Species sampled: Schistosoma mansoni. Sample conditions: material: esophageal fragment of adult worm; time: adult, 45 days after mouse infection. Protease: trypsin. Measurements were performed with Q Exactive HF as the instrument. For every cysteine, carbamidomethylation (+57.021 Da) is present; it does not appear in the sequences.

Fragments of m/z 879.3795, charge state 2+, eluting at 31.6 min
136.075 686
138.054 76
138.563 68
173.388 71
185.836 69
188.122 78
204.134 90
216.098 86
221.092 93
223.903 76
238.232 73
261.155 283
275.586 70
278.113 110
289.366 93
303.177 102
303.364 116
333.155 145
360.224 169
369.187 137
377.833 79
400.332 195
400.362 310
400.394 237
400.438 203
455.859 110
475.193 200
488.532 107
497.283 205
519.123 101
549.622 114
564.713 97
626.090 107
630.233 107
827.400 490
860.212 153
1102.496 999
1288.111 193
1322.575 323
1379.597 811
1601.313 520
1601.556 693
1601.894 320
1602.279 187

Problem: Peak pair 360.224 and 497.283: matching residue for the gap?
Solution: The gap is 137.059, which matches histidine (H), residue mass 137.059.

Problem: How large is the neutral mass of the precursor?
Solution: Taking the proton mass 1.00728 off the m/z and then multiplying by 2 gives 1756.744 Da.

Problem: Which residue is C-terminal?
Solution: Lysine, K.

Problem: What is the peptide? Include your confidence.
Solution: {"GGTYGGYGSMGSGEHVGGK": "99%"}

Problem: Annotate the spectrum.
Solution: 1102.496 (y12), 1379.597 (y15), 136.075 (imm Y), 827.400 (y9), 1322.575 (y14), 261.155 (y3), 497.283 (y5), 475.193 (b6-H2O), 360.224 (y4), 278.113 (int(YGG)), 221.092 (int(YG)), 204.134 (y2), 216.098 (b3)